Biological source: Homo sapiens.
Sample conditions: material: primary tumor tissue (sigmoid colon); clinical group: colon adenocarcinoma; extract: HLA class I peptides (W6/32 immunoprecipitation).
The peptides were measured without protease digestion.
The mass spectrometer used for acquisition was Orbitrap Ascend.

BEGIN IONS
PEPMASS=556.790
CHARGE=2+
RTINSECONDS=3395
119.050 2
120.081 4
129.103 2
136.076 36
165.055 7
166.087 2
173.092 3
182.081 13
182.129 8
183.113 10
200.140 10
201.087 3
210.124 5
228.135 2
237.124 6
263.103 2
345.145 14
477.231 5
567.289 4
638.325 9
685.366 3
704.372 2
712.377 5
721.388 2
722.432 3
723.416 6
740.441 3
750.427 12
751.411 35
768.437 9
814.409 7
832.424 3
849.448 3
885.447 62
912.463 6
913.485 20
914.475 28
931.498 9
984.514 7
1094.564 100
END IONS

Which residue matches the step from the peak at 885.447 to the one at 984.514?
gap=99.067; residue=valine (V); residue mass=99.068

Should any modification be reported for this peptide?
No modifications to list.

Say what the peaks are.
y1 = 182.081, y2 = 345.145, y5 = 685.366, y6 = 814.409, y7 = 885.447, y8 = 984.514, b2 = 228.135, b7 = 768.437, b8 = 931.498, b2-H2O = 210.124, b5-NH3 = 567.289, b6-NH3 = 638.325, b7-H2O = 750.427, b7-NH3 = 751.411, b8-H2O = 913.485, b8-NH3 = 914.475, a2 = 200.140, a7 = 740.441, internal-AE-CO = 173.092, internal-AE = 201.087, Y immonium = 136.076

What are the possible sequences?
QVAERALYY 99%